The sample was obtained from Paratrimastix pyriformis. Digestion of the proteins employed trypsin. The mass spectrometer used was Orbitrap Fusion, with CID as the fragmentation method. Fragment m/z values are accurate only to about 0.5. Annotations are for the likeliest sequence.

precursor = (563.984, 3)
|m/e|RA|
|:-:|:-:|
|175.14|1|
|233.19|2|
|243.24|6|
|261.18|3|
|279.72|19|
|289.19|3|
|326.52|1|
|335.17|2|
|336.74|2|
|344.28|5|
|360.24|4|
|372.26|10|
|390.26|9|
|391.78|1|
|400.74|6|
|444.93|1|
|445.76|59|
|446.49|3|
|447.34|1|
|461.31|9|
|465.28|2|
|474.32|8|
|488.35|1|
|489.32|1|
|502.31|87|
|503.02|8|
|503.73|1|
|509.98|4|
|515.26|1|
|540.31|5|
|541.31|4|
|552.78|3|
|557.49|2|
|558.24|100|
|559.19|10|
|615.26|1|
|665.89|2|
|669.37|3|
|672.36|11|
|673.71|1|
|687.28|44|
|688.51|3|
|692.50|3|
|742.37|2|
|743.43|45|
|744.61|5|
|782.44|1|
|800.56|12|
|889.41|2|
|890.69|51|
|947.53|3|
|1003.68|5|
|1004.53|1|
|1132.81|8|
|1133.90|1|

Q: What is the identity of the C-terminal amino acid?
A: Arginine, i.e. R.

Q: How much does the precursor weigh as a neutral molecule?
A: 1688.930 Da, which is the difference m/z − 1.00728 multiplied by 3.

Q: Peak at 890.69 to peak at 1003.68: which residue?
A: Here the gap is 112.99, a match for leucine or isoleucine (L/I) with its residue mass of 113.08.

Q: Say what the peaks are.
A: 289.19 y2 | 360.24 y3 | 461.31 y4 | 279.72 y5^2 | 687.28 y6 | 344.28 y6^2 | 800.56 y7 | 400.74 y7^2 | 947.53 y8 | 474.32 y8^2 | 509.98 y9^2 | 672.36 b4 | 743.43 b5 | 372.26 b5^2 | 890.69 b6 | 445.76 b6^2 | 1003.68 b7 | 502.31 b7^2 | 1132.81 b8 | 540.31 y5-H2O | 669.37 y6-H2O | 692.50 b11-H2O^2 | 744.61 b5 M+1 | 1004.53 b7 M+1 | 1133.90 b8 M+1

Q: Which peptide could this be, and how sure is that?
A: (+229.16)-DTLLAFLEPTANR
Confidence in the match: firm, 99%

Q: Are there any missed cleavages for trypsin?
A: No, none.

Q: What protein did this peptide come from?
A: Tenascin (PAPYR_951, A0ABQ8UT77), residues 3073 to 3085.

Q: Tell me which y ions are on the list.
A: y2, y3, y4, y5, y6, y7, y8 and y9.

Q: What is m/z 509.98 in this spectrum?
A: m/z 509.98 is y9^2: the last 9 residues (AFLEPTANR), charge 2+.